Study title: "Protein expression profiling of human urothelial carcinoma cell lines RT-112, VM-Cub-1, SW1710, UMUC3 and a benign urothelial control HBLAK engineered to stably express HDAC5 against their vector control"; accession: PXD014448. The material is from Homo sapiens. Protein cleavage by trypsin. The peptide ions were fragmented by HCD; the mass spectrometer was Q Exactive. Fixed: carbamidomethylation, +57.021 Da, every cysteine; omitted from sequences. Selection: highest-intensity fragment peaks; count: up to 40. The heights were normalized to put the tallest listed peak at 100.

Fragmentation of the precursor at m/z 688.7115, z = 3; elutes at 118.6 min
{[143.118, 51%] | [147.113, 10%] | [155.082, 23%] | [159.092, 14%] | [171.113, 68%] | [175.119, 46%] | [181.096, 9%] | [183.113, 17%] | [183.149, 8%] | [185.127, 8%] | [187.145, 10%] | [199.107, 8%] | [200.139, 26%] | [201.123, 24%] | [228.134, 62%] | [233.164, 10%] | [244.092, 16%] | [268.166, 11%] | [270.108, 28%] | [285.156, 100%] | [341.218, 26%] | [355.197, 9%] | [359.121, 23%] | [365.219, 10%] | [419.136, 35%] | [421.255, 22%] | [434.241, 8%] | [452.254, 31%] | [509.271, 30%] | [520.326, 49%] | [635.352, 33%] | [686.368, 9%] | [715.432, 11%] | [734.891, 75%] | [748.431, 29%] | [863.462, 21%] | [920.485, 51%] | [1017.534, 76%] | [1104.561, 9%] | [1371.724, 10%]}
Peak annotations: y1+ +R (175.119); y3+ +FV (421.255); y4+ +V (520.326); y5+ +D (635.352); y6+ +L (748.431); y7+ +D (863.462); y8+ +G (920.485); y9+ +P (1017.534); y9++ (509.271); y10+ +S (1104.561); y13+ +PGL (1371.724); y13++ (686.368); y14++ +P (734.891); b2+ +GI (171.113); b3+ +N (285.156); a2+ (143.118); internal PG (155.082); internal PT-H2O (181.096); internal LS-H2O (183.113); internal PT (199.107); internal IN-CO (200.139); internal LS (201.123); internal IN (228.134); internal PGL (268.166); internal PGD (270.108); internal INL (341.218); internal PGLS (355.197); internal PPGL (365.219)
ID: GINLPTPPGLSPGDLDVFVR (0.99)
Modifications: none; Chemical formula: C94H150N24O28; Monoisotopic mass: 2063.1051 Da; Share of listed intensity explained: 83%; Bond coverage: 13 of 19; Measured neutral mass: 2063.113 Da